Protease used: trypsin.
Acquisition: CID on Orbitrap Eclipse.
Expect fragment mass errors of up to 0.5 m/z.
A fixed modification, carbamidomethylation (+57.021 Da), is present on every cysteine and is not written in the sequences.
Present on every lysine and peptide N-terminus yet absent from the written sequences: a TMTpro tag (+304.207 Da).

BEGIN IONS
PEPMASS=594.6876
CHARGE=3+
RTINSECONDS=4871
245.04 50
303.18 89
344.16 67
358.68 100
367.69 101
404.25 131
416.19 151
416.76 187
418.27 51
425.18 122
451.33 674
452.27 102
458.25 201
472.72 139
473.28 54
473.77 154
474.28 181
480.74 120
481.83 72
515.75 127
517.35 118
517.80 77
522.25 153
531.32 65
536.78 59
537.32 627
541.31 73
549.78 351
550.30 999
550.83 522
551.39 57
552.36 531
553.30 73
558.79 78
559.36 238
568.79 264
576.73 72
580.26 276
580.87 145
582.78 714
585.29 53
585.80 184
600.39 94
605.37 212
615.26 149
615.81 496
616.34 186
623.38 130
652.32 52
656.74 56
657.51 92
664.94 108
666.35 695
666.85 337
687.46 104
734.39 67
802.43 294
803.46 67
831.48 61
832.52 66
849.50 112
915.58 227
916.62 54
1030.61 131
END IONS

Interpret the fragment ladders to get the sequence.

The precursor ion (m/z 594.6876, charge 3+) has a neutral mass of 1781.041 Da.

Start at 19.018 (water plus a proton) and follow the y series from the C-terminus:
y1 451.33: +432.31 = K(+304.21)
y2 552.36: +101.03 = T
y3 623.38: +71.02 = A
How far from the last y ion to MH+? 1158.67 = residues not identified by this step

In the b series, reading runs from the N-terminus and begins at a proton (1.007):
b1 404.25: +403.24 = V with the terminal +304.21
b2 517.35: +113.10 = L/I
b4 687.46: +170.11 = a gap that fits A + V, or G + L/I (order open)
b5 802.43: +114.97 = D
b6 915.58: +113.15 = L/I
b7 1030.61: +115.03 = D

From b 1030.61, y 623.38 and the neutral mass: 129.07 = E

These steps get as far as VL[170.11]DLDEATK, leaving the gaps open. L is written for L/I.

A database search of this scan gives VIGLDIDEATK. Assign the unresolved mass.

170.11 Da is GL, whose residues add up to 170.106.
Peptide mass: 1781.043 Da (calculated).

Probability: 0.99
Assigned peaks:
451.33: y1
552.36: y2
623.38: y3
404.25: b1
517.35: b2
687.46: b4
802.43: b5
915.58: b6
458.25: b6²⁺
1030.61: b7
515.75: b7²⁺
580.26: b8²⁺
615.81: b9²⁺
666.35: b10²⁺
734.39: y4-H2O
657.51: b10-H2O²⁺
452.27: y1+i
553.30: y2+i
803.46: b5+i
916.62: b6+i